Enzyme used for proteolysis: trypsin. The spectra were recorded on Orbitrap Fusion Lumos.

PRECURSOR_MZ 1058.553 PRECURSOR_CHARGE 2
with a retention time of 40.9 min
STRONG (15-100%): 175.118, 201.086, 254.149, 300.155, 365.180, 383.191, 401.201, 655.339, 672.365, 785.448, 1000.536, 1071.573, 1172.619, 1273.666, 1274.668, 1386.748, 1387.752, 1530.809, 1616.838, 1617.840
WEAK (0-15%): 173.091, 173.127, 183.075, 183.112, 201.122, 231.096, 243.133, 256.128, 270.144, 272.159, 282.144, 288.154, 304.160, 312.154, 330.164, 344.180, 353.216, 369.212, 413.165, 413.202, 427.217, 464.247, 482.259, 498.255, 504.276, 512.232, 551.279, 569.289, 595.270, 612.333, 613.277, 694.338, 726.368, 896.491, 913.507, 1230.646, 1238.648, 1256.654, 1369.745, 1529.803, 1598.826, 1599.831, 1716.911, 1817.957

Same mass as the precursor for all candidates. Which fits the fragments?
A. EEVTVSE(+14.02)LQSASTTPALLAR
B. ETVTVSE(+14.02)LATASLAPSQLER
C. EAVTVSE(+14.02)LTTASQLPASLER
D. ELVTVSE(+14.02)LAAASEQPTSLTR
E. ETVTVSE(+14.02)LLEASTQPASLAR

C. Match counts for b and y ions: 1 for A, 9 for B, 16 for C, 2 for D and 5 for E.

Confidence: 90%
Fragment assignments: 672.37 y6; 1274.67 y12 13C; 1273.67 y12; 1000.54 y9; 383.19 b4-H2O; 1387.75 y13 13C; 1172.62 y11; 1071.57 y10; 1616.84 y15; 175.12 y1; 1386.75 y13; 201.09 b2; 785.45 y7; 1530.81 y14 13C; 655.34 y6-NH3; 401.20 b4; 300.16 b3; 201.12 internal VT; 1529.80 y14; 183.11 internal VT-H2O; 913.51 y8; 482.26 b5-H2O; 231.10 internal SE(+14.02); 173.13 internal VT-CO; 312.15 internal VSE(+14.02)-H2O; 504.28 y4; 270.14 internal TVS-H2O; 1599.83 y15-H2O 13C; 173.09 a2; 282.14 b3-H2O; 498.26 internal PASLE; 183.08 b2-H2O; 304.16 y2; 330.16 internal VSE(+14.02); 569.29 b6-H2O; 369.21 internal LPAS; 256.13 internal PAS; 272.16 a3; 344.18 internal SE(+14.02)L; 288.15 internal TVS; 1598.83 y15-H2O; 243.13 internal LE